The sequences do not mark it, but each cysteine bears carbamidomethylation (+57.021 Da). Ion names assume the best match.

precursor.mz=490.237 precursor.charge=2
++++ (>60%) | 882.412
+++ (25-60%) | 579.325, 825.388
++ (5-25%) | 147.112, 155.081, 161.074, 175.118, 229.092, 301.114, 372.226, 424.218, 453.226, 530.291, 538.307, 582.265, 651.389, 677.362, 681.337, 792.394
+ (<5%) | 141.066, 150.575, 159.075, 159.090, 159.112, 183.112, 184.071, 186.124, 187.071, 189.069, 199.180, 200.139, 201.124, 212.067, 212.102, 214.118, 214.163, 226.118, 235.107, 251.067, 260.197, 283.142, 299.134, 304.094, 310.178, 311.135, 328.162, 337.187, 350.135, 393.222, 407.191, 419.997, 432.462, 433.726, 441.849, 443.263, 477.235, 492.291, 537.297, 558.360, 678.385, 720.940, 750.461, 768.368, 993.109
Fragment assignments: 175.118: y1 +R, 453.226: y3 +FM, 582.265: y4 +E, 681.337: y5 +V, 768.368: y6 +S, 825.388: y7 +G, 882.412: y8 +G, 155.081: b2 +PG, 212.102: b3 +G, 299.134: b4 +S
Sequence: PGGSVEFMR
Posterior probability: 99%
Chemical formula: C42H66N12O13S
Calculated monoisotopic mass: 978.4593 Da
Explained intensity: 46%
Backbone bonds with an ion: 7 of 8
Source protein: Saccharopine dehydrogenase (aass-1, U4PFH6)
Residues: 381-389
Organism: Caenorhabditis elegans
Precursor neutral mass: 978.459 Da
Residues whose order the peaks leave open: F7-M8

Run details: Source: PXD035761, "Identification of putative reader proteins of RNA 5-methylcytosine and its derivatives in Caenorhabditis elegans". Organism(s): Caenorhabditis elegans. Enzyme used for proteolysis: trypsin. What were the spectra measured on? Q Exactive. Charge deconvolution was applied to those fragments whose charge was readable.